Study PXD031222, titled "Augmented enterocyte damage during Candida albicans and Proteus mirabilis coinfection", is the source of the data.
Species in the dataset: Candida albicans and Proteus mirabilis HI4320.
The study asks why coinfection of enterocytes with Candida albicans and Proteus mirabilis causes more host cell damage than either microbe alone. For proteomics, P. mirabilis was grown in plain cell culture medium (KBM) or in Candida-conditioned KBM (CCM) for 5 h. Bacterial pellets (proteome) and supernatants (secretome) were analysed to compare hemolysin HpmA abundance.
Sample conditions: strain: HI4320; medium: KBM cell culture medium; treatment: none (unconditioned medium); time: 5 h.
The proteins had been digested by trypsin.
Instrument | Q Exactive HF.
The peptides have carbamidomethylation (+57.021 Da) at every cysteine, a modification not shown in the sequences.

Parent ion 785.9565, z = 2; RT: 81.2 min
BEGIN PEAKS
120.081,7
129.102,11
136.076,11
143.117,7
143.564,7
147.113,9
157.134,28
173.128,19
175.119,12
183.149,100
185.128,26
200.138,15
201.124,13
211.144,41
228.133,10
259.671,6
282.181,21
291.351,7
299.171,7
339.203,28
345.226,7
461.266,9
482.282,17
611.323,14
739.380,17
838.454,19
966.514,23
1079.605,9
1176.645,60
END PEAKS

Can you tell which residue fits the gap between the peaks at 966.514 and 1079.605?
Observed difference: 113.091. Matching residue: leucine or isoleucine (L/I). Residue mass: 113.084.

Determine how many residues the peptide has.
The peptide has 14 residues.

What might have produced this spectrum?
AIPIPLQVQEHGIR (prob. 99%)

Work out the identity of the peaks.
175.119 = y1 | 345.226 = y3 | 482.282 = y4 | 611.323 = y5 | 739.380 = y6 | 838.454 = y7 | 966.514 = y8 | 1079.605 = y9 | 1176.645 = y10 | 185.128 = b2 | 282.181 = b3 | 157.134 = a2 | 183.149 = internal-IP-CO | 200.138 = internal-QV-CO | 211.144 = internal-IP | 228.133 = internal-QV | 339.203 = internal-PLQ

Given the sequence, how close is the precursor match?
Computed m/z 785.9568, giving -0.4 ppm error.

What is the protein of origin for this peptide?
Type VI secretion system baseplate subunit TssK (PMI0742, B4ET54, Proteus mirabilis), residues 320 to 333.

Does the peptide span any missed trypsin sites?
None.

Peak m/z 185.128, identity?
The signal at m/z 185.128 is annotated b2: the first 2 residues (AI), charge 1+.